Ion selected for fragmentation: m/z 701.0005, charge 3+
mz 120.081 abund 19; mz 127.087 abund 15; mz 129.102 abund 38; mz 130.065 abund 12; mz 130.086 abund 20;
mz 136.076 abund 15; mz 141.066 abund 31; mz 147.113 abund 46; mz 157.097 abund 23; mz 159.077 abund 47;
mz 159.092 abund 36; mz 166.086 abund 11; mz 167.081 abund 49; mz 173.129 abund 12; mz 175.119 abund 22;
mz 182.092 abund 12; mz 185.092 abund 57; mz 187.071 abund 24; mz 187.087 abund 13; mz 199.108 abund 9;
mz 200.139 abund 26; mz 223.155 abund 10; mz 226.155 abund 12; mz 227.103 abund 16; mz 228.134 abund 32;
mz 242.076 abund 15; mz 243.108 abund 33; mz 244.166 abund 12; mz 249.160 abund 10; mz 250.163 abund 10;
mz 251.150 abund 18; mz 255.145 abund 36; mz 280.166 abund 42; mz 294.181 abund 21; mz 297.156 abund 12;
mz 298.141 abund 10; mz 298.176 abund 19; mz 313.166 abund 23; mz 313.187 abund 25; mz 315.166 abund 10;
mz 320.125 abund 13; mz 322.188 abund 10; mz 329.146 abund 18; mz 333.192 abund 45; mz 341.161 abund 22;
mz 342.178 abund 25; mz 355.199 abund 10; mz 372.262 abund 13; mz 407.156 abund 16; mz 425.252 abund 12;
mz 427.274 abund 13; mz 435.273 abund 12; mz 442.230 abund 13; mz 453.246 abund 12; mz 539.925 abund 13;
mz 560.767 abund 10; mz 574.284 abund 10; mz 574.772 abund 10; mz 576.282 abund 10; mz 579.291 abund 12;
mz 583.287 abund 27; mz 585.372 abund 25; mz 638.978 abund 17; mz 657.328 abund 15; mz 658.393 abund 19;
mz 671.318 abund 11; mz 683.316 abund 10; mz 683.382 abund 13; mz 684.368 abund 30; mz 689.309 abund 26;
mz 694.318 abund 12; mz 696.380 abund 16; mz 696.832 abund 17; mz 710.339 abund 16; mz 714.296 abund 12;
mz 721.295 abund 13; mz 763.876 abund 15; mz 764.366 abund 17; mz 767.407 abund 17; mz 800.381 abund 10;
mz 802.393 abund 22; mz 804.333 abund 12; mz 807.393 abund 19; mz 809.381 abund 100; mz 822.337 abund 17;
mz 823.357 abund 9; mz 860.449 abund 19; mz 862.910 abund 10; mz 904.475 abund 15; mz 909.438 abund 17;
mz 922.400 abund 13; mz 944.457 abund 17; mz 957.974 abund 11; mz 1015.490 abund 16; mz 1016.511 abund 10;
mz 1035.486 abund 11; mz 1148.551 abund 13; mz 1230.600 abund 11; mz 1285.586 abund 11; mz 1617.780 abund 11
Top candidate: GEPSLPEKDEDHALSYWK, probability 0.99
PTMs: none
Error: -0.2 ppm
Matched intensity: 34%
Protein match: Tyrosine-protein phosphatase non-receptor type 1 (PTPN1, P18031)
Precursor neutral mass: 2099.980 Da
Fragment assignments:
| m/z | ion |
|---|---|
| 147.11 | y(1) |
| 333.19 | y(2) |
| 583.29 | y(4) |
| 696.38 | y(5) |
| 767.41 | y(6) |
| 904.48 | y(7) |
| 1148.55 | y(9) |
| 574.77 | y(9)++ |
| 809.38 | y(13)++ |
| 909.44 | y(15)++ |
| 957.97 | y(16)++ |
| 638.98 | y(16)+++ |
| 187.07 | b(2) |
| 710.34 | b(7) |
| 129.10 | y(1)-H2O |
| 130.09 | y(1)-NH3 |
| 800.38 | y(13)-H2O++ |
| 694.32 | b(13)-H2O++ |
| 159.08 | a(2) |
| 280.17 | internal PSL-H2O |
| 298.18 | internal PSL |
| 322.19 | internal HAL |
| 355.20 | internal PEK |
| 714.30 | internal PEKDED |
| 136.08 | imm(Y) |
| 159.09 | imm(W) |

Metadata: Organism: Homo sapiens. Sample conditions: clinical group: histologically normal; time: adult; material: monocytes; extract: basic reversed-phase peptide fractionation; method: basic reversed-phase fractionation, LTQ Orbitrap Elite; fraction: 19. Protease: trypsin. Fragmentation = HCD.